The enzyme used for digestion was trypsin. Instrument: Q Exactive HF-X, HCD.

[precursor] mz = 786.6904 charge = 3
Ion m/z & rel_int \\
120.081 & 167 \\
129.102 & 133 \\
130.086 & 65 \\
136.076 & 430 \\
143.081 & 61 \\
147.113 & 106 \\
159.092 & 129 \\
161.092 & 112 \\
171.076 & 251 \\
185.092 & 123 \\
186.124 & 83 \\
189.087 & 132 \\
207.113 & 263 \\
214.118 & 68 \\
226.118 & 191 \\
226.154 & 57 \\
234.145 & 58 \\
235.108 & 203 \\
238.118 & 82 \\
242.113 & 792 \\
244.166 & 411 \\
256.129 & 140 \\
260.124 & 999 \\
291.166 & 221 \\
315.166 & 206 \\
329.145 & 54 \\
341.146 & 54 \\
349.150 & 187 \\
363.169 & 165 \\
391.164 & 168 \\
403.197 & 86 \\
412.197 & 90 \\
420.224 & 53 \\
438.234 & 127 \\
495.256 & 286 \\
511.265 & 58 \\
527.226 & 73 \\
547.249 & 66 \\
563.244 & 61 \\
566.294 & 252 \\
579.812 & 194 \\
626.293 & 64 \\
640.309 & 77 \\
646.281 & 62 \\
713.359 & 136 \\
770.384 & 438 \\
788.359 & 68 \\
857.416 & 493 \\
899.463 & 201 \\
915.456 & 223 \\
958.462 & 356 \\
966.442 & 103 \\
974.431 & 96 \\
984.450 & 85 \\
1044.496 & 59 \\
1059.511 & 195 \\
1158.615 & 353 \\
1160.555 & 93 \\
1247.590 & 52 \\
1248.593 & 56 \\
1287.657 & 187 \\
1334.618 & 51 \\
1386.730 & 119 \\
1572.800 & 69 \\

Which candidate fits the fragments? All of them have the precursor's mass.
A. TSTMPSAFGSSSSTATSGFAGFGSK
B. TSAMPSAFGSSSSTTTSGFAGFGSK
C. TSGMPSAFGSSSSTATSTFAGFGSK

Which one? B, TSAMPSAFGSSSSTTTSGFAGFGSK.

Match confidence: 99%
Labelled peaks: 147.113 = y1 | 234.145 = y2 | 291.166 = y3 | 438.234 = y4 | 495.256 = y5 | 566.294 = y6 | 713.359 = y7 | 770.384 = y8 | 857.416 = y9 | 958.462 = y10 | 1059.511 = y11 | 1160.555 = y12 | 1247.590 = y13 | 1334.618 = y14 | 984.450 = y21++ | 189.087 = b2 | 260.124 = b3 | 391.164 = b4 | 646.281 = b7 | 129.102 = y1-H2O | 130.086 = y1-NH3 | 420.224 = y4-H2O | 171.076 = b2-H2O | 242.113 = b3-H2O | 161.092 = a2 | 363.169 = a4 | 185.092 = int PS | 238.118 = int PSA-H2O | 256.129 = int PSA | 349.150 = int GFGS | 403.197 = int PSAF | 547.249 = int PSAFGS | 120.081 = imm(F) | 1248.593 = y13 M+1